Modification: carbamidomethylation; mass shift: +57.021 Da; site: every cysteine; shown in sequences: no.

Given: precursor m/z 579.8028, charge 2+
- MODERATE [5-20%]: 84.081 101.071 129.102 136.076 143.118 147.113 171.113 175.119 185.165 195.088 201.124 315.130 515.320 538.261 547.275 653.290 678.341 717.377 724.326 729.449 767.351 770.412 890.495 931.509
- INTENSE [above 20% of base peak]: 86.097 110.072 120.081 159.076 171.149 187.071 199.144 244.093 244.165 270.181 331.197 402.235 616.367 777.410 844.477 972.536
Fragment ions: imm(L/I) at 86.097, a2 at 159.076, b3 at 244.093, b2 at 187.071, y4 at 402.235, y8 at 844.477, y6 at 616.367, y10 at 972.536, y2 at 244.165, y3 at 331.197, y1-18 at 129.102, y7 at 729.449, y1 at 147.113, b4 at 315.130, imm(K-17) at 84.081, y5 at 515.320
Matches:
* DAGADITLASPK, probability 0.99
PTMs: none | Formula: C49H83N13O19 | Calculated monoisotopic mass: 1157.5928 Da | Precursor error: -1.5 ppm | Explained intensity: 56% | Bonds covered: 10 of 11 | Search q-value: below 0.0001 | Taxon: Cupriavidus necator | Precursor neutral mass: 1157.591 Da

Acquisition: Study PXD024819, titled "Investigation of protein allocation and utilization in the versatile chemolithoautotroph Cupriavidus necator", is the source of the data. The sample is from Cupriavidus necator H16. Experimental condition: strain: H16 (DSM 428); genome: GCA_000009285.2; material: whole cells; setting: chemostat steady state; medium: minimal medium, ammonium limitation (fructose carbon source); dilution rate: 0.20 per hour. The peptides come from proteins digested with trypsin. Spectra were acquired by HCD fragmentation; the instrument was Q Exactive HF.